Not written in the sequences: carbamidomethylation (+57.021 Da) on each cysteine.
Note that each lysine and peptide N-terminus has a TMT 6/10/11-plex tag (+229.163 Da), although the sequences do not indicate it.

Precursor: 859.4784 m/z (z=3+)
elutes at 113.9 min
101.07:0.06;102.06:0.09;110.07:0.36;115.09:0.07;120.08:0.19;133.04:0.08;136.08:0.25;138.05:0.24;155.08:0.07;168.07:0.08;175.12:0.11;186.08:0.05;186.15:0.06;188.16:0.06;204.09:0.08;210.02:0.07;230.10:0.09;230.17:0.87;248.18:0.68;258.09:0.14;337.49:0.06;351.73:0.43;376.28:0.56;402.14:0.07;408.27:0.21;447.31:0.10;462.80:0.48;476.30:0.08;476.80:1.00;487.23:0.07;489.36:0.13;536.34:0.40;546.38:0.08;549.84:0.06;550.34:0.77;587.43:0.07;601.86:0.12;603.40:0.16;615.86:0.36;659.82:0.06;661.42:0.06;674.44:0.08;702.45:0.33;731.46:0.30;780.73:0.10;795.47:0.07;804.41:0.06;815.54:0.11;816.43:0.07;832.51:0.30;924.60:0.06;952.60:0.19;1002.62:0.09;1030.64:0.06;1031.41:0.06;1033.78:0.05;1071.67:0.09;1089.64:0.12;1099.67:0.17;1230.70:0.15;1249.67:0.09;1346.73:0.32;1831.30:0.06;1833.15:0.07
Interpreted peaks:
  376.28 y1
  489.36 y2
  603.40 y3
  674.44 y4
  731.46 y5
  832.51 y6
  1002.62 y8
  1089.64 y9
  1249.67 y10
  1346.73 y11
  587.43 b1
  702.45 b2
  351.73 b2++
  815.54 b3
  408.27 b3++
  952.60 b4
  476.80 b4++
  1099.67 b5
  550.34 b5++
  1230.70 b6
  615.86 b6++
  816.43 b10++
  804.41 y13-NH3++
  924.60 a4
  1071.67 a5
  230.10 internal-PC-CO
  258.09 internal-PC
  402.14 internal-PCSG
  110.07 imm H
  120.08 imm F
  133.04 imm C(cam)
  230.17 cleaved tag
Matches:
- KDIHFMPCSGLTGANIK (tentative)
- KDIHFMPCSGLTGANLK (tentative)
The sequence fits with Ile and with Leu.
Neutral mass: 2575.413 Da

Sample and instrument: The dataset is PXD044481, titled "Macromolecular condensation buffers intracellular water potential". The biological material was derived from Mus musculus. Sample conditions: material: primary lung fibroblasts; tmt channels: control, hypoosmotic, hyperosmotic, low temperature, high temperature (duplicates) mixed in one run. Proteins were subjected to digestion with trypsin. Spectra from Q Exactive, fragmentation method HCD.